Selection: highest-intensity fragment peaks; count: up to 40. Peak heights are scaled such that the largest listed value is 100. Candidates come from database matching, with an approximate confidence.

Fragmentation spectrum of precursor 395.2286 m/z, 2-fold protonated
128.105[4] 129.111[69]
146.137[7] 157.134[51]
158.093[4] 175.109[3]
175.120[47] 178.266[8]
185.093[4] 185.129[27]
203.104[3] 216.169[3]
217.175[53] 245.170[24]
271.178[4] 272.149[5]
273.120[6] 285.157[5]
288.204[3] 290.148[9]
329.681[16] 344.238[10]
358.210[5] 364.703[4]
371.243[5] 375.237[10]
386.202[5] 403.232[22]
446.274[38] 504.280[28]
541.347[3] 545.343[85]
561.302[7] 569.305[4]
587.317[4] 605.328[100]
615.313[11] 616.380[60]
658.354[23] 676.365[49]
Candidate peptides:
1. LATTLDR [99%]
PTMs: none | Theoretical neutral mass: 788.4392 Da | Mass error: +4.3 ppm | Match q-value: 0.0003 | Protein's organism: Rhizobium etli | Neutral mass: 788.443 Da | Residues the ladder does not order: none
Peak assignments: 157.134 is a2+, 158.093 is y1-NH3+, 175.109 is TT-CO internal, 175.120 is y1+, 185.093 is TT-H2O internal, 185.129 is b2+, 203.104 is TT internal, 273.120 is y2-NH3+, 290.148 is y2+, 329.681 is y6-H2O++, 386.202 is y3-NH3+, 403.232 is y3+, 504.280 is y4+, 587.317 is y5-H2O+, 605.328 is y5+, 658.354 is y6-H2O+, 676.365 is y6+

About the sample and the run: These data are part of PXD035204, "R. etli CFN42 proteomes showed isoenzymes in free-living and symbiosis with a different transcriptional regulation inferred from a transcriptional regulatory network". organism=Rhizobium etli CFN 42. Recorded for this sample: strain: CFN42; material: bacteroids from root nodules; setting: symbiosis with Phaseolus vulgaris; time: 18 days post-inoculation. Proteolysis was carried out with trypsin. Spectra were acquired by HCD fragmentation; the instrument was LTQ.